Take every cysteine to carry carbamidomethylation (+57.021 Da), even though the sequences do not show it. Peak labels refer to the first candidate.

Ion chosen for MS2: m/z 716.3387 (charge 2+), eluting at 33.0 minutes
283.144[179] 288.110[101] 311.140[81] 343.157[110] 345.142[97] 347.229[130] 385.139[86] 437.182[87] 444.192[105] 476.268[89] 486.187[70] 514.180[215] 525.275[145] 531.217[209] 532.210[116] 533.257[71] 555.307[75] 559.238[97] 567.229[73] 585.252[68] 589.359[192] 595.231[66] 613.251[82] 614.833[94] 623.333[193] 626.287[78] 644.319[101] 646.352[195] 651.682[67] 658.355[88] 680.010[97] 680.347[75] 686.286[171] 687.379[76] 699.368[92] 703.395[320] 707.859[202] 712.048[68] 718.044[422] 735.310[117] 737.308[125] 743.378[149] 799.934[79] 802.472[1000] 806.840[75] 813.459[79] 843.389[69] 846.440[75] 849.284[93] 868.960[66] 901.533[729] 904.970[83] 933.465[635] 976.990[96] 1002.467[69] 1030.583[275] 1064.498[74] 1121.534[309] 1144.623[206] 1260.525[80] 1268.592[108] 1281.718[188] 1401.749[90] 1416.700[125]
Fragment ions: y9 (933.465), y11 (1121.534), y6 (646.352), a2 (283.144), y12 (1268.592), y7-H2O (699.368), b2 (311.140), y12-NH3++ (626.287), y8 (846.440), y10 (1064.498)
Assignment: YFGMSEAGAETIR (99%)
Molecular formula: C62H94N16O21S | Error: +9.0 ppm | Bonds covered: 6 of 12 | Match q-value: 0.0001 | From protein: Predicted oxidoreductase (SAMN05444388_103150, A0A1M5KNL2) | Residues: 148-160 | Measured neutral mass: 1430.663 Da
Probably mixed in: ADTNEVVNIESIK, 2+, precursor 716.37. Ions: y3 (347.229), y5 (589.359), y6 (703.395), y7 (802.472), b8 (843.389), y8 (901.533), y9 (1030.583), y10 (1144.623)

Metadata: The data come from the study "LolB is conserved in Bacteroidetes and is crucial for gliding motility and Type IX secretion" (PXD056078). Derived from Flavobacterium johnsoniae. Digestion was done with trypsin. These spectra were measured on timsTOF Pro.